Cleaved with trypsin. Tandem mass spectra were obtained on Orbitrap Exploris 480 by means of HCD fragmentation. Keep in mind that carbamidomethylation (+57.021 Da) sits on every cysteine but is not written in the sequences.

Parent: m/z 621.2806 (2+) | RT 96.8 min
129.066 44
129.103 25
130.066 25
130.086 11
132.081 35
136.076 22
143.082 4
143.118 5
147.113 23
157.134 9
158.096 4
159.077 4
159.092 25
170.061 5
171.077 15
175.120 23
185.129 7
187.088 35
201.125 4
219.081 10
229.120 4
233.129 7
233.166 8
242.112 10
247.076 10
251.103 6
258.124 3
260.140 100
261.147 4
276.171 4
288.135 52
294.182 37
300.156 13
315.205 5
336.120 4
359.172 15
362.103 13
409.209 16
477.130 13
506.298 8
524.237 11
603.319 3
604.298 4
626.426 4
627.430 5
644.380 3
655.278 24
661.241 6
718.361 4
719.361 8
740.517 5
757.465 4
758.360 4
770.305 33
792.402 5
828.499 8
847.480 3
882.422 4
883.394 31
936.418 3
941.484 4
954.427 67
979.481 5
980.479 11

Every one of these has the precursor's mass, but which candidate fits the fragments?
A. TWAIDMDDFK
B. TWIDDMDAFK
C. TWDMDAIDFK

The peptide is TWAIDMDDFK (A).

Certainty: 99%
Fragment assignments:
* 147.113 = y1+
* 294.182 = y2+
* 409.209 = y3+
* 524.237 = y4+
* 655.278 = y5+
* 770.305 = y6+
* 883.394 = y7+
* 954.427 = y8+
* 288.135 = b2+
* 359.172 = b3+
* 129.103 = y1-H2O+
* 130.086 = y1-NH3+
* 276.171 = y2-H2O+
* 936.418 = y8-H2O+
* 260.140 = a2+
* 157.134 = int. AI-CO
* 185.129 = int. AI
* 201.125 = int. ID-CO
* 219.081 = int. DM-CO
* 229.120 = int. ID
* 247.076 = int. DM
* 258.124 = int. WA
* 300.156 = int. AID
* 362.103 = int. DMD
* 477.130 = int. DMDD
* 159.092 = W immonium